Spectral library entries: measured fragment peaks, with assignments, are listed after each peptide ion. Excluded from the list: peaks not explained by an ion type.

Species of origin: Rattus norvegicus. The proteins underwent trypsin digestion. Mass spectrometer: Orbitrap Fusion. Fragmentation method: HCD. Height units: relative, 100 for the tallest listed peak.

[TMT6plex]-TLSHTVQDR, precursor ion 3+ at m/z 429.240
158.092 18 y_1-NH3+
175.119 66 y_1+
225.098 8 internal SH
228.134 5 internal VQ
230.170 34 intact tag
244.093 8 internal QD
273.119 10 y_2-NH3+
290.146 8 y_2+
303.223 14 a_1+
325.695 6 b_4-H2O++
331.218 68 b_1+
334.700 11 b_4++
369.189 12 y_6-H2O++
376.219 16 b_5-H2O++
385.225 8 b_5++
400.194 4 y_3-H2O+
401.178 17 y_3-NH3+
416.308 21 a_2+
418.205 31 y_3+
423.237 6 precursor-H2O+++
426.292 8 b_2-H2O+
444.302 67 b_2+
503.340 29 a_3+
513.324 36 b_3-H2O+
517.273 42 y_4+
531.334 100 b_3+
600.310 7 y_5-H2O+
618.320 52 y_5+
640.398 4 a_4+
668.393 6 b_4+
737.368 6 y_6-H2O+
755.379 5 y_6+
824.400 5 y_7-H2O+
Posterior probability: 99%

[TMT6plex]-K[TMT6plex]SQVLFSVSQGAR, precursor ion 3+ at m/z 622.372
120.081 12 immonium F
158.092 13 y_1-NH3+
175.119 30 y_1+
216.098 8 internal SQ
230.170 68 intact tag
286.151 9 y_3-NH3+
294.218 9 b_1++
303.178 7 y_3+
337.734 12 b_2++
401.763 100 b_3++
451.298 58 b_4++
501.242 7 y_5-NH3+
507.840 49 b_5++
518.268 19 y_5+
581.374 30 b_6++
587.429 7 b_1+
615.885 23 b_7-H2O++
616.700 10 precursor-NH3+++
617.337 10 y_6+
624.890 31 b_7++
665.420 6 b_8-H2O++
704.368 34 y_7+
802.519 10 b_3+
851.437 42 y_8+
901.587 6 b_4+
964.521 30 y_9+
1063.589 13 y_10+
1278.679 13 y_12+
Posterior probability: 99%